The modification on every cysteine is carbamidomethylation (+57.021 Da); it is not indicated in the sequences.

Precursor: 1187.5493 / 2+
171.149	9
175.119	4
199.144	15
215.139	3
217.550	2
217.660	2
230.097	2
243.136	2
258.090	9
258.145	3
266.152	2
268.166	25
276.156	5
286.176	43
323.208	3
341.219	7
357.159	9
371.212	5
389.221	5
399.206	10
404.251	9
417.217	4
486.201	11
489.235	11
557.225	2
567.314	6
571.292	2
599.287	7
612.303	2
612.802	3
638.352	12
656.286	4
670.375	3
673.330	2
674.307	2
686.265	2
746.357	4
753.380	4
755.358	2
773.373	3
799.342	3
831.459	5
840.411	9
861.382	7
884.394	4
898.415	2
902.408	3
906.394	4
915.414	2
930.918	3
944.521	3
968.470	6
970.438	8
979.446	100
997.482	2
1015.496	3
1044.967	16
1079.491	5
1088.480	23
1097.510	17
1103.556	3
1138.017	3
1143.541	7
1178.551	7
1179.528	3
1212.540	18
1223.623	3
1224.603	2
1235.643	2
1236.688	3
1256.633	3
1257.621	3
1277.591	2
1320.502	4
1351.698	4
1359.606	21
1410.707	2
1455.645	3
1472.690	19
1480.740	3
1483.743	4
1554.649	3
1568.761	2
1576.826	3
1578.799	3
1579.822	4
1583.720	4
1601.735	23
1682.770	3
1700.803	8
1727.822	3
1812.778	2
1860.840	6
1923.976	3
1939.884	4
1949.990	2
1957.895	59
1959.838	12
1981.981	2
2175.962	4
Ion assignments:
276.156 → y(2) +EK
404.251 → y(3) +K
567.314 → y(4) +Y
638.352 → y(5) +A
753.380 → y(6) +D
840.411 → y(7) +S
968.470 → y(8) +Q
1097.510 → y(9) +E
1212.540 → y(10) +D
1359.606 → y(11) +F
1472.690 → y(12) +L
1601.735 → y(13) +E
1700.803 → y(14) +V
1860.840 → y(15) +C
930.918 → y(15)++
1957.895 → y(16) +P
979.446 → y(16)++
1044.967 → y(17)++ +M
2175.962 → y(18) +S
1088.480 → y(18)++
1138.017 → y(19)++ +V
199.144 → b(2) +VV
286.176 → b(3) +S
417.217 → b(4) +M
674.307 → b(6) +PC
773.373 → b(7) +V
902.408 → b(8) +E
1015.496 → b(9) +L
1277.591 → b(11) +FD
258.145 → y(2)-H2O
1079.491 → y(9)-H2O
1583.720 → y(13)-H2O
1939.884 → y(16)-H2O
970.438 → y(16)-H2O++
268.166 → b(3)-H2O
399.206 → b(4)-H2O
656.286 → b(6)-H2O
755.358 → b(7)-H2O
884.394 → b(8)-H2O
997.482 → b(9)-H2O
171.149 → a(2)
389.221 → a(4)
1178.551 → precursor-H2O++
215.139 → internal EL-CO
230.097 → internal PC-CO
243.136 → internal EL
258.090 → internal PC
357.159 → internal PCV
486.201 → internal PCVE
599.287 → internal PCVEL
746.357 → internal PCVELF
First choice: VVSMPCVELFDEQSDAYKEK
Reliability: 99%
Mods: only the fixed ones
Matched intensity: 77%
Bonds covered: 18 of 19
Neutral mass: 2373.084 Da

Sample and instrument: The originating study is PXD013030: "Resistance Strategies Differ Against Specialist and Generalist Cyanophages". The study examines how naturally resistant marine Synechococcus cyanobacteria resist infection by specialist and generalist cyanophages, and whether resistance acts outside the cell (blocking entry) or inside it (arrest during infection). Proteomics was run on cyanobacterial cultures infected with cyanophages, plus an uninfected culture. The sample: organism: Synechococcus; treatment: cyanophage infection. For digestion, trypsin was used. MS/MS on Q Exactive, fragmentation by HCD.